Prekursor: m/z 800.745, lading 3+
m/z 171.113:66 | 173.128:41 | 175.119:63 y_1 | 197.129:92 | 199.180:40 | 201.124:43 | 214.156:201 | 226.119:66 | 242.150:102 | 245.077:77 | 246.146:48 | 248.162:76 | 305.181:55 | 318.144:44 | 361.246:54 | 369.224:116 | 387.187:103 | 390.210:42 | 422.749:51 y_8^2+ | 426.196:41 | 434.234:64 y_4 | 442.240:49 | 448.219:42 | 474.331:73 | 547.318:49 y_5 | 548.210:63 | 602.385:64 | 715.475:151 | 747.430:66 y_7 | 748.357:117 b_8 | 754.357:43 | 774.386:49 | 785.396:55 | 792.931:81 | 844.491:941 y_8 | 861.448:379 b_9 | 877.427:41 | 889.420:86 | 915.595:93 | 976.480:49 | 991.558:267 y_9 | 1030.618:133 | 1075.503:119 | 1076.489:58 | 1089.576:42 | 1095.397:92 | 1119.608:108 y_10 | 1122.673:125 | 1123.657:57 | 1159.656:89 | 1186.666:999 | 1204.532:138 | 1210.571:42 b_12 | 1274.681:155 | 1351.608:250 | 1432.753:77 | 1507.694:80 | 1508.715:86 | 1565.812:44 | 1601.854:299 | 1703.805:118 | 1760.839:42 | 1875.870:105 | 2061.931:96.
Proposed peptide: APAQGPPEIFSDAQFPSLLSTAR
Reliability: good
Could also be: none in contention
Formula: C108H166N28O34 | Explained intensity: 28% | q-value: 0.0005 | Protein match: Protein CDV3 homolog (cdv3, Q7T370) | Organism: Danio rerio | Order taken from the database: A1-E8, F10-D12, S17-L18, S20-A22

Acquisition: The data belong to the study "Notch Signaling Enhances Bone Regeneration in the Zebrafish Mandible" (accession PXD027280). The sample material stems from Danio rerio. Homogenized mandible tissue protein (200 µg) digested by FASP with LysC and trypsin, C18 desalted; nanoUPLC 180 min reversed-phase gradient on Q Exactive HF, positive ESI, Top15 data-dependent HCD. Recorded for this sample: material: regenerating mandible tissue. Proteolysis was carried out with trypsin. Tandem mass spectra were obtained on Q Exactive HF. Note that fragments of known charge are reported as if singly charged.